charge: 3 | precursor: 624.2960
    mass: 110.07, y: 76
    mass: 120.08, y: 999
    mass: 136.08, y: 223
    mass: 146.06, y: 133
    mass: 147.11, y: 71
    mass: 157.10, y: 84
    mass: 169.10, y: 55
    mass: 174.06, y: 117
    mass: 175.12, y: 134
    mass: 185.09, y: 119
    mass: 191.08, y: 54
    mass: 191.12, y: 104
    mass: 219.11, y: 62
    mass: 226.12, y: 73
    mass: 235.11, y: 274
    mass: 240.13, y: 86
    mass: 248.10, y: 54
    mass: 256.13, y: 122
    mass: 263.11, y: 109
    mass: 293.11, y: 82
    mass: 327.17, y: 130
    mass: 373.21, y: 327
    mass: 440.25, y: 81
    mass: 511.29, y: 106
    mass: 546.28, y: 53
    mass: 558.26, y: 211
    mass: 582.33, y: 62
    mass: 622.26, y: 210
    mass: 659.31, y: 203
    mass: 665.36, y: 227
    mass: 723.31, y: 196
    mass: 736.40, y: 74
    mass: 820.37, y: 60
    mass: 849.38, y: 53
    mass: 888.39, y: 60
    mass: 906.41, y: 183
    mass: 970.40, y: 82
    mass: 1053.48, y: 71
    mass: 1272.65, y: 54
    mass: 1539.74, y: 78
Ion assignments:
- 175.12: y1
- 622.26: y5
- 723.31: y6
- 970.40: y8
- 185.09: b2
- 256.13: b3
- 327.17: b4
- 440.25: b5
- 511.29: b6
- 582.33: b7
- 558.26: y5-CH4SO
- 849.38: y7-CH4SO
- 906.41: y8-CH4SO
- 1053.48: y9-CH4SO
- 665.36: b8-H2O
- 736.40: b9-H2O
- 157.10: a2
- 169.10: internal PA
- 191.12: internal AF-CO
- 219.11: internal AF
- 240.13: internal PAA
- 248.10: internal GW[Trp->Kynurenin]
- 120.08: imm F
Rank 1: SPAALAATAFGW[Trp->Kynurenin]TGNM[Oxidation]ER, good, 90%
Modified residues: oxidation to kynurenine on W12 and oxidation on M16
Elemental formula: C80H123N23O27S
Theoretical neutral mass: 1869.8679 Da
Error: -0.9 ppm
Intensity explained: 63%
Precursor neutral mass: 1869.866 Da
Order not fixed by the main ion series: S1-P2, T8-F10, G11-W12, G14-E17

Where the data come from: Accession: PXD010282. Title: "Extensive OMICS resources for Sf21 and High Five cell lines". Species listed for the study: Spodoptera frugiperda and Trichoplusia ni. Sample details: strain: Sf21; material: cells; extract: tryptic peptides, high pH reversed-phase prefractionated; method: MaxQuant Andromeda peak list, HCD FTMS. The digestion used trypsin. The peak lists were processed by MaxQuant, which moves fragments of known charge to their 1+ m/z.